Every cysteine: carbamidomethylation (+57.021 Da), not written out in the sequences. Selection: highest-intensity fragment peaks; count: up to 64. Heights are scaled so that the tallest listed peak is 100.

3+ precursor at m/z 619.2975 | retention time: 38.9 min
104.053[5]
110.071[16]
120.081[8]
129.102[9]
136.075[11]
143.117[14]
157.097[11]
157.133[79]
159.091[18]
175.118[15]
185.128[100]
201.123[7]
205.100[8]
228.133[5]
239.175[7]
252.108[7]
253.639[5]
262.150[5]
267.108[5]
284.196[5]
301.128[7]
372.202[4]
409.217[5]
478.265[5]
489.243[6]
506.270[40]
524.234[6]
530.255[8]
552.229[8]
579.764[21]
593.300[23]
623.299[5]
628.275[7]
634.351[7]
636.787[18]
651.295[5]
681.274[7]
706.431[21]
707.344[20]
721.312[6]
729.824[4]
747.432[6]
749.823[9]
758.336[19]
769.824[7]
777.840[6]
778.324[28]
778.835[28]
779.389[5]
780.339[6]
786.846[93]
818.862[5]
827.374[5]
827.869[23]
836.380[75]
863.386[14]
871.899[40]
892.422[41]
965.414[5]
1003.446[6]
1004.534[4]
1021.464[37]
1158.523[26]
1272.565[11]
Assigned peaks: 175.12 y1 +R, 262.15 y2 +S, 409.22 y3 +F, 506.27 y4 +P, 253.64 y4^2, 593.30 y5 +S, 707.34 y6 +N, 892.42 y8 +NA, 1021.46 y9 +E, 1158.52 y10 +H, 579.76 y10^2, 1272.57 y11 +N, 636.79 y11^2, 729.82 y12^2 +W, 758.34 y13^2 +G, 786.85 y14^2 +G, 836.38 y15^2 +V, 871.90 y16^2 +A, 185.13 b2 +IA, 284.20 b3 +V, 489.24 y4-NH3, 1003.45 y9-H2O, 628.28 y11-NH3^2, 721.31 y12-NH3^2, 749.82 y13-NH3^2, 777.84 y14-H2O^2, 827.37 y15-H2O^2, 827.87 y15-NH3^2, 863.39 y16-NH3^2, 157.13 a2, 129.10 internal VG-CO, 157.10 internal VG, 228.13 internal AVG, 252.11 internal NH, 267.11 internal HE, 301.13 internal WN, 110.07 H immonium, 120.08 F immonium, 159.09 W immonium
Proposed sequence: IAVGGWNHENANSPFSR, probability 99%
Mods: none | Calculated mass: 1854.8761 Da | Explained intensity: 79% | Peptide ends: one end was not made by the enzyme

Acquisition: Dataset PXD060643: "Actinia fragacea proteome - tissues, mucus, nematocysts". The sample was taken from Actinia fragacea. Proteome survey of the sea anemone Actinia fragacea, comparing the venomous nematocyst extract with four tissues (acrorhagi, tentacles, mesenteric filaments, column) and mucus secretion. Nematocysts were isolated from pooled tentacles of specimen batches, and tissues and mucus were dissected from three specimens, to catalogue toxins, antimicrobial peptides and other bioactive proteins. Sample details: extract: SDT buffer protein extract, trypsin digest. The sample was digested using trypsin. Mass spectrometer Q Exactive HF, fragmentation HCD.